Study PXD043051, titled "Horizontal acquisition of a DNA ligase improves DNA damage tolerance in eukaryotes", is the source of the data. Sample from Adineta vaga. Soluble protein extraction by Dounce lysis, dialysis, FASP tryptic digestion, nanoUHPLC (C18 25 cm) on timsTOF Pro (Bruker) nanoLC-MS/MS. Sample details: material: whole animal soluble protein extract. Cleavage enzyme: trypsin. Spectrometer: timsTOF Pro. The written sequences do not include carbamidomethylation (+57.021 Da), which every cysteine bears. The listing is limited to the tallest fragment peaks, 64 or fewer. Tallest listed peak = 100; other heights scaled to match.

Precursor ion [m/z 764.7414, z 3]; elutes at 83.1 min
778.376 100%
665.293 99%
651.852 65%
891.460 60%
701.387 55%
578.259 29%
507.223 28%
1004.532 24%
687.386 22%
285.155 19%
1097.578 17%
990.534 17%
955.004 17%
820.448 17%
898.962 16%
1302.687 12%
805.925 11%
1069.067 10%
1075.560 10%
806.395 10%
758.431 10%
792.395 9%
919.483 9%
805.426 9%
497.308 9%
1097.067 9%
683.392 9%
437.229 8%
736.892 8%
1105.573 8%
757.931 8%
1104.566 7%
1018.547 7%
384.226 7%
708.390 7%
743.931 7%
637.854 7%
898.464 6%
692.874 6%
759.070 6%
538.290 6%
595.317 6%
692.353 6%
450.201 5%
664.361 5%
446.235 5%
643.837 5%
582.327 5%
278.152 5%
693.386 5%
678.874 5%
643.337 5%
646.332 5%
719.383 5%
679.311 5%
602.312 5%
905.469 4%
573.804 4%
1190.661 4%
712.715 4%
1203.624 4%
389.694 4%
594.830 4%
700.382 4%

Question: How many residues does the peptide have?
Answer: A total of 22 residues.

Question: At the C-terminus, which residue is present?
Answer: Lysine, written K.

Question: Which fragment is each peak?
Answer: 278.152 y2 | 450.201 y4 | 507.223 y5 | 578.259 y6 | 665.293 y7 | 778.376 y8 | 389.694 y8++ | 891.460 y9 | 446.235 y9++ | 990.534 y10 | 1104.566 y11 | 736.892 y15++ | 805.426 y16++ | 898.464 y17++ | 955.004 y18++ | 712.715 y20+++ | 1097.067 y21++ | 285.155 b3 | 384.226 b4 | 497.308 b5 | 683.392 b6 | 820.448 b7 | 1004.532 b9 | 1075.560 b10 | 538.290 b10++ | 594.830 b11++ | 1302.687 b12 | 651.852 b12++ | 701.387 b13++ | 757.931 b14++ | 437.229 y9-H2O++ | 643.337 b12-NH3++ | 692.874 b13-NH3++ | 759.070 p-NH3+++ | 582.327 internal PSALNV | 643.837 b12-NH3++ M+1 | 758.431 b14++ M+1 | 805.925 y16++ M+1 | 1097.578 y21++ M+1 | 1105.573 y11 M+1

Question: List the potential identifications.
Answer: VGQVLWHPSALNVLLSAGGDMK
How sure: secure